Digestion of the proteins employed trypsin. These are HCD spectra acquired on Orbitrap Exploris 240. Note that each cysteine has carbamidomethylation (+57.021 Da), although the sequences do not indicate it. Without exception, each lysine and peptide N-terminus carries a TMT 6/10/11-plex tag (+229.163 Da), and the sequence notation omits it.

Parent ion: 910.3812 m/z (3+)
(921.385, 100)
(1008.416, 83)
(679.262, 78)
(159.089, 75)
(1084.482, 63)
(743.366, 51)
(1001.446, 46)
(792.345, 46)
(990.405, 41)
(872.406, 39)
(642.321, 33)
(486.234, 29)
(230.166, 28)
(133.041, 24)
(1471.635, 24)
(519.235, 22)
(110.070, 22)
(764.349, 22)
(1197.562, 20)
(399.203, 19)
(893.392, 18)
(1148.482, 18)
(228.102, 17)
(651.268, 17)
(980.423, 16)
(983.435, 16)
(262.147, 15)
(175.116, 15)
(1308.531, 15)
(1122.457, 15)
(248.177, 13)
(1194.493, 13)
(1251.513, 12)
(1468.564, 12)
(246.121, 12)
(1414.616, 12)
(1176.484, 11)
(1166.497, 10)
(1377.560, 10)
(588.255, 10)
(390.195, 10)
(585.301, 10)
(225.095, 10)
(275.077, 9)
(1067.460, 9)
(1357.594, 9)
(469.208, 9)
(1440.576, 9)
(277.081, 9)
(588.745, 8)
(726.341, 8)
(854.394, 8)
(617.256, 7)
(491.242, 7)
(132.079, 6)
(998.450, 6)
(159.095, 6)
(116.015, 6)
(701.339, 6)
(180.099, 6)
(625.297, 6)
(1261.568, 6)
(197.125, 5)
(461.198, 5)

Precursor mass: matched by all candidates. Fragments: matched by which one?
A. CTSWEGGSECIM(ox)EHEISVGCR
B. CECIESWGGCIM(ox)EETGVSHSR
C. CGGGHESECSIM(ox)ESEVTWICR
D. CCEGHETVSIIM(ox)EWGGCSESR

Option B.

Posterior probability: 99%
Labelled peaks: 110.070 is imm(H); 133.041 is imm(C(cam)); 159.089 is imm(W); 175.116 is y1; 225.095 is internal SH; 230.166 is cleaved tag; 262.147 is y2; 275.077 is internal GGC; 277.081 is internal M(ox)E; 390.195 is b1; 399.203 is y3; 469.208 is y4-NH3; 486.234 is y4; 491.242 is a2; 519.235 is b2; 585.301 is y5; 625.297 is y6-NH3; 642.321 is y6; 651.268 is a3; 679.262 is b3; 726.341 is y7-NH3; 743.366 is y7; 764.349 is a4; 792.345 is b4; 854.394 is y8-H2O; 872.406 is y8; 893.392 is a5; 921.385 is b5; 980.423 is a6; 983.435 is y9-H2O; 990.405 is b6-H2O; 1001.446 is y9; 1008.416 is b6; 1084.482 is y10-CH4SO; 1148.482 is y10; 1166.497 is a7; 1176.484 is b7-H2O; 1194.493 is b7; 1197.562 is y11-CH4SO; 1251.513 is b8; 1261.568 is y11; 1308.531 is b9; 1357.594 is y12-CH4SO; 1414.616 is y13-CH4SO; 1440.576 is a10; 1468.564 is b10; 1471.635 is y14-CH4SO